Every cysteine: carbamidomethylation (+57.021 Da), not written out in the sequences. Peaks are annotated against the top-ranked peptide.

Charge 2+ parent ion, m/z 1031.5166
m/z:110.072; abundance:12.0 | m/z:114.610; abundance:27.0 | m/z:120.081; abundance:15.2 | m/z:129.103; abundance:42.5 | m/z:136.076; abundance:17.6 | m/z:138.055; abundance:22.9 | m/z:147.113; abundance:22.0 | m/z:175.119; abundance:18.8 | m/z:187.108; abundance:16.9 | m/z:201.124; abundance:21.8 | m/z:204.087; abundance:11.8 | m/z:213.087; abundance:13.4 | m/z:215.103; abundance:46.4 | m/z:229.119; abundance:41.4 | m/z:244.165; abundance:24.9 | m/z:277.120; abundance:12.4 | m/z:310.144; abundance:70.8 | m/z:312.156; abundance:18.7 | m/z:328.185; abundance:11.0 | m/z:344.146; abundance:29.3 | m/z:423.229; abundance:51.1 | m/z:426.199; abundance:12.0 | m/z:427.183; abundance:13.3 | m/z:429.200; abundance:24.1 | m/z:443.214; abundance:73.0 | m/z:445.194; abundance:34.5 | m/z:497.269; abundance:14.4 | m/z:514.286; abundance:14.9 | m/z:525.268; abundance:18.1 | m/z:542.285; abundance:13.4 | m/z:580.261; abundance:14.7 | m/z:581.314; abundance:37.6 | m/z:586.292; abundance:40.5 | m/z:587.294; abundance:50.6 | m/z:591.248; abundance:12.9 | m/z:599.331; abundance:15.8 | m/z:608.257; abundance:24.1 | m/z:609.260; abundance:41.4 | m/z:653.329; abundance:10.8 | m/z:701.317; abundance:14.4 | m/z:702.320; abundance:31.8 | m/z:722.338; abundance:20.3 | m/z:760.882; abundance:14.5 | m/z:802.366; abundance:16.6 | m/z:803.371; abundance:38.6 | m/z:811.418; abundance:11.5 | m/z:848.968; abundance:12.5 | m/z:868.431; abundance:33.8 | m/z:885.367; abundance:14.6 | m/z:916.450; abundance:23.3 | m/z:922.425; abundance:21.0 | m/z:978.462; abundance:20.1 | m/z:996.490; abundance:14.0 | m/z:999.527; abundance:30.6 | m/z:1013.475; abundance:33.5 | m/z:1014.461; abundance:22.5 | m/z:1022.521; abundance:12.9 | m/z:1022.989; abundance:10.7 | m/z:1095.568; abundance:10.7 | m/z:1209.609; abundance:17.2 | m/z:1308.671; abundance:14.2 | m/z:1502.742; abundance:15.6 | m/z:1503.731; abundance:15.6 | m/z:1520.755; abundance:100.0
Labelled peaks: 110.07 [immonium H]; 129.10 [y1-H2O]; 147.11 [y1]; 187.11 [a2]; 215.10 [b2]; 312.16 [internal DVP]; 328.19 [b3]; 344.15 [internal DID]; 426.20 [internal PDVN]; 427.18 [internal DVPD]; 443.21 [b4]; 514.29 [a5]; 525.27 [internal PDVNV]; 542.29 [b5]; 599.33 [y4]; 653.33 [internal PDVNVQ]; 760.88 [y13^2+]; 811.42 [y6]; 868.43 [y7]; 996.49 [y8]; 1022.52 [p-H2O^2+]; 1095.57 [y9]; 1209.61 [y10]; 1308.67 [y11]; 1502.74 [y13-H2O]; 1503.73 [y13-NH3]; 1520.76 [y13]
Candidate: VDIDVPDVNVQGPDW[+15.9949]HLK 0.65; alternatively VDIDVPDVNVQGPDWH[+15.9949]LK 0.05
Observed mass: 2061.019 Da

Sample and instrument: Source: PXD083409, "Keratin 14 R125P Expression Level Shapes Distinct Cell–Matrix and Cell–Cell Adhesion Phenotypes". This sample is of Homo sapiens origin. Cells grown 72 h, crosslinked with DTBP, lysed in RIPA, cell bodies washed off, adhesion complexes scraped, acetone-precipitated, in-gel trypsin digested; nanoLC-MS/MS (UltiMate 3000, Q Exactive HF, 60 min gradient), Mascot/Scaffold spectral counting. Sample conditions: material: integrin adhesion complexes from keratinocytes; time: 72 h culture; extract: DTBP-crosslinked integrin adhesion complex isolation, in-gel trypsin digestion. The enzyme used for digestion was trypsin. The instrument used was Q Exactive HF.